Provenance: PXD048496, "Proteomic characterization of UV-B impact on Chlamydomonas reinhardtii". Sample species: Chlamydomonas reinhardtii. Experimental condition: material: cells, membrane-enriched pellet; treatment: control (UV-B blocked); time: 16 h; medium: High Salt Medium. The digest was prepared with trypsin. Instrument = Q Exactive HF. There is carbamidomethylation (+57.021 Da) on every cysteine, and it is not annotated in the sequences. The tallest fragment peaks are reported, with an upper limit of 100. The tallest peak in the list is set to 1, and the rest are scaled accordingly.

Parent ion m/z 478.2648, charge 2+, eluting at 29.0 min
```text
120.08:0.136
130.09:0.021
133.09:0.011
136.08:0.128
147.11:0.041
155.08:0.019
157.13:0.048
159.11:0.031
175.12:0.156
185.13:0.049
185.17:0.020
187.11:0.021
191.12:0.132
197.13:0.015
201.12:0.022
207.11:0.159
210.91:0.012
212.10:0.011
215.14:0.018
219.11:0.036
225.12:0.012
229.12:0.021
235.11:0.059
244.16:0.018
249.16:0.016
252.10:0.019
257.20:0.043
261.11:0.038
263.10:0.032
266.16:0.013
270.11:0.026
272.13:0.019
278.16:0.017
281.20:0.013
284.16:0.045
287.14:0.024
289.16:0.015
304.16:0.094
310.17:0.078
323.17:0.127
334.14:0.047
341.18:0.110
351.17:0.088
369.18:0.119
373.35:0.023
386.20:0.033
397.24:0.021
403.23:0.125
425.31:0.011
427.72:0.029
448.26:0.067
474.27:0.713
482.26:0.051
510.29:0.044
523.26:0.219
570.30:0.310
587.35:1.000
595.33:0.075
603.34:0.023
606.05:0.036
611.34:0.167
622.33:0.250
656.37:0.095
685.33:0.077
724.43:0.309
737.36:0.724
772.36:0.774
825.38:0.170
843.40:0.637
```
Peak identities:
175.12	y1
304.16	y2
403.23	y3
474.27	y4
587.35	y5
270.11	b3
369.18	b4
482.26	b5
287.14	y2-NH3
386.20	y3-NH3
252.10	b3-H2O
351.17	b4-H2O
155.08	a2
341.18	a4
Likeliest peptide: (pyro)-QASVLAVER (99%)
PTMs: cyclisation to pyroglutamate on the N-terminus | Calculated mass: 954.5134 Da | Precursor mass error: +1.7 ppm | Share of listed intensity explained: 32% | Bond coverage: 6 of 8 | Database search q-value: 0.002 | From protein: T-complex protein 1 subunit eta (CHLRE_01g026550v5, A0A2K3E6E9) | Location: 131-139 | Taxon: Chlamydomonas reinhardtii | Measured neutral mass: 954.515 Da | Order not fixed by the main ion series: Q1-S3